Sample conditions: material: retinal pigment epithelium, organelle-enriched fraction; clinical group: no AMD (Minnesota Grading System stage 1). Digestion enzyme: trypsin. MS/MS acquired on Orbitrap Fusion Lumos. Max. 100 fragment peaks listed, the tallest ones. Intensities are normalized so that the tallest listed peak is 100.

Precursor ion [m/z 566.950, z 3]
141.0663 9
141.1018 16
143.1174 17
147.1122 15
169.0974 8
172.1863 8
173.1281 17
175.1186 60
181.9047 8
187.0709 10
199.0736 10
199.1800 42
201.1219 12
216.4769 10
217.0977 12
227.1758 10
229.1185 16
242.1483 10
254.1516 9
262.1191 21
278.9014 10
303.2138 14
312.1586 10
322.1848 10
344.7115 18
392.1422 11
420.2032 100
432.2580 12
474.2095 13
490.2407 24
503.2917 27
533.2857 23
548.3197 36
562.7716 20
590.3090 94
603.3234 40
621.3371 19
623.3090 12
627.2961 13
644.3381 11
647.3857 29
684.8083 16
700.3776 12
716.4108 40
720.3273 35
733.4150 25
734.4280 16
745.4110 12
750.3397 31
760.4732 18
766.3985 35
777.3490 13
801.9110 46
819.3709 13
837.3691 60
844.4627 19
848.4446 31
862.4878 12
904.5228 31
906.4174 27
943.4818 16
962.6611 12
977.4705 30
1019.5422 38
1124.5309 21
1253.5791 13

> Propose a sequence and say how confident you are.
EGLAHLIQSC(cam)GLGGMR
Reliability: very strong, 99%

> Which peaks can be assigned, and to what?
y1 at 175.1186; b2 at 187.0709; internal-GLA at 242.1483; y4 at 420.2032; y9-H2O^2 at 474.2095; b5-H2O at 490.2407; y5 at 533.2857; y6 at 590.3090; b6-H2O at 603.3234; b6 at 621.3371; b7-H2O at 716.4108; b7 at 734.4280; y7 at 750.3397; y8-H2O at 819.3709; y8 at 837.3691; b8-H2O at 844.4627; b8 at 862.4878
Probable second peptide in the scan: FNADEFEDMVAEKR (3+, m/z 567.59): b2 at 262.1191; y2 at 303.2138; y3 at 432.2580; y4 at 503.2917; y8 at 977.4705; y10 at 1253.5791